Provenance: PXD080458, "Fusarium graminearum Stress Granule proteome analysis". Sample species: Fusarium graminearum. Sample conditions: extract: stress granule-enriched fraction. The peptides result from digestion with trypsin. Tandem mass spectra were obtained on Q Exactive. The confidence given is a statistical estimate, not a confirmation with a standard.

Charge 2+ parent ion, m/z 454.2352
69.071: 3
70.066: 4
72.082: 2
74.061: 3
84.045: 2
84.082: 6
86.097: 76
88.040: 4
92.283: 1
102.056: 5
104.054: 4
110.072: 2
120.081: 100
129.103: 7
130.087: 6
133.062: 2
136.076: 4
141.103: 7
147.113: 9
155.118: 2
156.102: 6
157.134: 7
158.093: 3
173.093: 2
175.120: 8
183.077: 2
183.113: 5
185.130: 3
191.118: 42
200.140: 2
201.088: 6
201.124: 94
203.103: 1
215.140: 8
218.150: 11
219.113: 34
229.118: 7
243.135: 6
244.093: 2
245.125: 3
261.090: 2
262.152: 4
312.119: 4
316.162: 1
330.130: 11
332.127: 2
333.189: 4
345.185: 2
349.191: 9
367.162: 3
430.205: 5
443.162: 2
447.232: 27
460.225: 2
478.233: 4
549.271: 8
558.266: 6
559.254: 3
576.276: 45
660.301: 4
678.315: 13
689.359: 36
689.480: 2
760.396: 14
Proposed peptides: {"FAIENASR": 0.99}
Modifications: none | Molecular formula: C39H62N12O13 | Cleavages seen: 7 of 7 | Protein's organism: Gibberella zeae | Neutral mass: 906.456 Da | Stretches of unproven order: none
Ion assignments: 175.120 (y1), 262.152 (y2), 333.189 (y3), 447.232 (y4), 576.276 (y5), 689.359 (y6), 345.185 (y6(2+)), 760.396 (y7), 219.113 (b2), 158.093 (y1-17), 245.125 (y2-17), 316.162 (y3-17), 430.205 (y4-17), 559.254 (y5-17), 191.118 (a2), 157.134 (int AI-28), 185.130 (int AI), 215.140 (int IE-28), 243.135 (int IE), 244.093 (int EN), 84.045 (imm. E-18), 86.097 (imm. L/I), 102.056 (imm. E), 120.081 (imm. F)
Further peaks fit a co-eluting peptide: DIEAEMAK, 2+, precursor 453.72. Ions: 147.113 (y1), 218.150 (y2), 229.118 (b2), 349.191 (y3), 478.233 (y4), 549.271 (y5), 678.315 (y6)